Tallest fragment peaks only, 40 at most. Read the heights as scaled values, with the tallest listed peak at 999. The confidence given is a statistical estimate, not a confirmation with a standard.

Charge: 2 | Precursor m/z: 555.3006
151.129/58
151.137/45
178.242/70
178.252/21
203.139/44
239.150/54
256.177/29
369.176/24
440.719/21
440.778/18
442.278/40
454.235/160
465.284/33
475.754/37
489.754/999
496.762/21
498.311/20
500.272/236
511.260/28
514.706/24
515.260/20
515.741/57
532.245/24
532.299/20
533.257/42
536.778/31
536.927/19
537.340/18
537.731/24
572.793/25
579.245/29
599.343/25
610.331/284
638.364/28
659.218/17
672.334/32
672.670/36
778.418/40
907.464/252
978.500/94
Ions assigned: 203.139 -> y2 +AL, 500.272 -> y5 +PAE, 599.343 -> y6 +V, 511.260 -> b4, 610.331 -> b5 +V, 778.418 -> b7 +PA, 907.464 -> b8 +E, 454.235 -> b8^2, 978.500 -> b9 +A, 489.754 -> b9^2, 369.176 -> internal PAEA
Shortlist:
1. RPQEVPAEAL 0.99
Modified residues: none
Explained intensity: 71%
Bond coverage: 5 of 9
Protein match: Nischarin (NISCH, Q9Y2I1)
Organism: Homo sapiens

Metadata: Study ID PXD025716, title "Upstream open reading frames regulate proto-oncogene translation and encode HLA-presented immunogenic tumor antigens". Species of origin: Homo sapiens. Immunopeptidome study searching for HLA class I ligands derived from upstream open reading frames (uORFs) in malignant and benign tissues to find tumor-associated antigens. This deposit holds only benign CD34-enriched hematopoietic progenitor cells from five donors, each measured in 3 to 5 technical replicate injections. Experimental condition: material: CD34-enriched hematopoietic progenitor cells from mobilized blood; clinical group: benign (no hematological malignancy); extract: HLA class I peptides (W6/32 immunoaffinity); method: nano-LC-MS/MS, Orbitrap Fusion Lumos, CID, positive. Measurement was carried out with no protease digestion. Fragmentation method: CID.